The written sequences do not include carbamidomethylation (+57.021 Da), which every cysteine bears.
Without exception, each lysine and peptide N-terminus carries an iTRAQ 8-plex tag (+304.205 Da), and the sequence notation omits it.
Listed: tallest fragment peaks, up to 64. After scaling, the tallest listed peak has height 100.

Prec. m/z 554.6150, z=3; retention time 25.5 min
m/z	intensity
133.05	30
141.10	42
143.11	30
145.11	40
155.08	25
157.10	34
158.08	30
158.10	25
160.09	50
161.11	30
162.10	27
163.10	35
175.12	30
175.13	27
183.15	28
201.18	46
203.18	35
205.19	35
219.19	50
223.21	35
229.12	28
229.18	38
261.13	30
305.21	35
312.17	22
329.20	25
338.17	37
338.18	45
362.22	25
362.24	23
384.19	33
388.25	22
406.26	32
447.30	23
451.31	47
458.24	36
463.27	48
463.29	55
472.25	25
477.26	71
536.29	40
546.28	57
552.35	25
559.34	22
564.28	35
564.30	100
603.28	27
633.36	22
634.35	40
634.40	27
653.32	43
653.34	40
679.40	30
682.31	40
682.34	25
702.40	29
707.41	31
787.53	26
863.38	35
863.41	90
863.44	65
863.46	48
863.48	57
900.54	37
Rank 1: TGPFCISHEPGR
Chance of being right: 0.90
Calculated monoisotopic mass: 1660.8298 Da
Error: -4.0 ppm
Matched intensity: 11%
Source protein: E3 ubiquitin-protein ligase (UBR1, M3VYG9)
Species: Felis catus
Order not fixed by the main ion series: P3-F4, C5-I6, S7-H8, P10-G11
What each peak is: 175.12 is y1, 312.17 is y3-NH3, 329.20 is y3, 406.26 is b1, 458.24 is y4, 463.29 is b2, 682.31 is y6, 707.41 is b4

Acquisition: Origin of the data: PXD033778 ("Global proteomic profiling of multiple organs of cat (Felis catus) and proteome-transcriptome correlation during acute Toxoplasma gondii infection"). The sample originates from Felis catus. The sample: time: 7 days post-infection. The digesting enzyme was trypsin. Instrument | TripleTOF 5600.